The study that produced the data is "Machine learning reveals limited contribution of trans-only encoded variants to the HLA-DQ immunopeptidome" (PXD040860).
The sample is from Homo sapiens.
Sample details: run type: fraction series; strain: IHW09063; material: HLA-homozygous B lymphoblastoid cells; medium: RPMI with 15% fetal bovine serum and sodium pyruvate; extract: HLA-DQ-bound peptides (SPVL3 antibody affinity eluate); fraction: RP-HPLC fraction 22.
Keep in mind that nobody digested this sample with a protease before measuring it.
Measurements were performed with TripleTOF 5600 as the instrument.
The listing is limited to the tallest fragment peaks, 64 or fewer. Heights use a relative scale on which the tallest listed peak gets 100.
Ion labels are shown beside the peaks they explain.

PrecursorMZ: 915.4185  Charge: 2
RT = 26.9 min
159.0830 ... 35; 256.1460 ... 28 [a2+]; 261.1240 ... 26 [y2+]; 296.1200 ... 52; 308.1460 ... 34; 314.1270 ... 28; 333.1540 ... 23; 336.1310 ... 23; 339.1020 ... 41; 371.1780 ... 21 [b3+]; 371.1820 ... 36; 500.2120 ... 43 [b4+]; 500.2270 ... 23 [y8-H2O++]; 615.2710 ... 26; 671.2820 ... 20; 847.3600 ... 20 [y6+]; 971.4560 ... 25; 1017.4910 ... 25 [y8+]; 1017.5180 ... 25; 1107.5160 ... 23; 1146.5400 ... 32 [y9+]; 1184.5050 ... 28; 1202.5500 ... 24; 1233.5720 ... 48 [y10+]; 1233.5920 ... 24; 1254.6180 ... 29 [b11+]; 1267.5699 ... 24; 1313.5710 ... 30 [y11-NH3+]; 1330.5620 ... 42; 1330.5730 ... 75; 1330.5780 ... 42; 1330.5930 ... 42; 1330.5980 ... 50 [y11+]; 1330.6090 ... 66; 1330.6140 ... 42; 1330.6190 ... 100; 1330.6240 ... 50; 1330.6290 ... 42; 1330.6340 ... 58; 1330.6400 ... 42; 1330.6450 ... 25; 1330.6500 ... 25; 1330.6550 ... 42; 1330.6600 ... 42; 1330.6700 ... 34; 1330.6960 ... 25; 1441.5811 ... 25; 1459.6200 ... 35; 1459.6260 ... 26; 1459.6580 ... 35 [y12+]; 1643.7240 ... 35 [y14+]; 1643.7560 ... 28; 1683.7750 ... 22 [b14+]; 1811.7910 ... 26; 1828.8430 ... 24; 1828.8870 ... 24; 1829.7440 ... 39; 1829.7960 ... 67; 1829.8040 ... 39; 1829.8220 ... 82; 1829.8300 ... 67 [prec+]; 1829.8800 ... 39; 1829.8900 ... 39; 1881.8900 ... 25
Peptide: WPSEPSEAVRDWENQ 99%
PTMs: none
Formula: C80H112N22O28
Calculated mass: 1828.8016 Da
Precursor mass error: +11.4 ppm
Explained intensity: 23%
Measured neutral mass: 1828.822 Da